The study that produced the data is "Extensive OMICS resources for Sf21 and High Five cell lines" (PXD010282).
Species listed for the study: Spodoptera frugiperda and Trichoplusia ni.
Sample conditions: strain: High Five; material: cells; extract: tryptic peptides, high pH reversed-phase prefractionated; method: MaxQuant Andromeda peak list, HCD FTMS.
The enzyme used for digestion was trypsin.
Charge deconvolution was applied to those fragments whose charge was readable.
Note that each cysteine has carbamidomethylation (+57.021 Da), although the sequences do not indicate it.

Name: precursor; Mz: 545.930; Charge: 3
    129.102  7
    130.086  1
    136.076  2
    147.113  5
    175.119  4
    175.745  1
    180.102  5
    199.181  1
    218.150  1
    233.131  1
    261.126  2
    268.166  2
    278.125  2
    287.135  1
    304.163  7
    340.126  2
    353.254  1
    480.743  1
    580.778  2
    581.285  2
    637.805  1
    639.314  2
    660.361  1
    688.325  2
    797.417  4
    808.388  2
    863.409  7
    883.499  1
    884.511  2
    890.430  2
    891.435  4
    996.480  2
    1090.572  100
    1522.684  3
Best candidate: LM[Oxidation]TNAEYHAEELAK, good
Modified residues: oxidation on M2 | Calculated mass: 1634.7610 Da | Intensity explained: 19% | Bonds covered: 9 of 13 | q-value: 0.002 | Taxon: Trichoplusia ni | Precursor neutral mass: 1634.768 Da | Order taken from the database: A5-E6, A9-L12
Fragment assignments:
mz,ion
147.113,y_1
218.150,y_2
660.361,y_6
797.417,y_7
480.743,y_8²⁺
580.778,y_10²⁺
637.805,y_11²⁺
688.325,y_12²⁺
1522.684,y_13
261.126,b_2
129.102,y_1-H2O
130.086,y_1-NH3
233.131,a_2
136.076,immonium Y
581.285,y_10²⁺ M+1